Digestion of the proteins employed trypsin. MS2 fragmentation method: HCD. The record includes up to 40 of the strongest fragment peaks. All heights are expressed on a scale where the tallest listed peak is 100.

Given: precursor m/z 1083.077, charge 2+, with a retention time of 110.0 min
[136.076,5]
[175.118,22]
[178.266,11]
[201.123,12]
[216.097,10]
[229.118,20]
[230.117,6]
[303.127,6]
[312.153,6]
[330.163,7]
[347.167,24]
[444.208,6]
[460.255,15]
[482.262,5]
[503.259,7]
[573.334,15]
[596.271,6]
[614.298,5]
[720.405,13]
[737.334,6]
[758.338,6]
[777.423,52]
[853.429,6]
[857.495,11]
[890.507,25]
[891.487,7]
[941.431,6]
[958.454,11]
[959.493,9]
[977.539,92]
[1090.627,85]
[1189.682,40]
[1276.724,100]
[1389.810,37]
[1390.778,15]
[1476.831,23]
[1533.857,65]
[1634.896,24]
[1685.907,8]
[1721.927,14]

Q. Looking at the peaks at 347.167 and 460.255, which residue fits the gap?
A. Gap: 113.088 | Match: leucine or isoleucine (L/I) | Residue mass: 113.084

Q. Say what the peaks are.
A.
y1 175.12
a2 201.12
internal TN 216.10
b2 229.12
internal TNS 303.13
b3-H2O 312.15
b3 330.16
y3 347.17
b4 444.21
y4 460.26
y5 573.33
y6 720.41
y7 777.42
y8 890.51
b10-H2O 958.45
y9 977.54
y10 1090.63
y11 1189.68
y12 1276.72
y13 1389.81
y14 1476.83
y15 1533.86
y16 1634.90
y17 1721.93

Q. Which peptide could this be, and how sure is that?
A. VETNSTGSLSVISLGFLLGDR
Confidence in the match: very high, 99%

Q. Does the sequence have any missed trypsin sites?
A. No missed cleavages.

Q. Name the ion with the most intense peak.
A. m/z 1276.724 is labelled y12, which refers to the last 12 residues (SVISLGFLLGDR), charge 1+.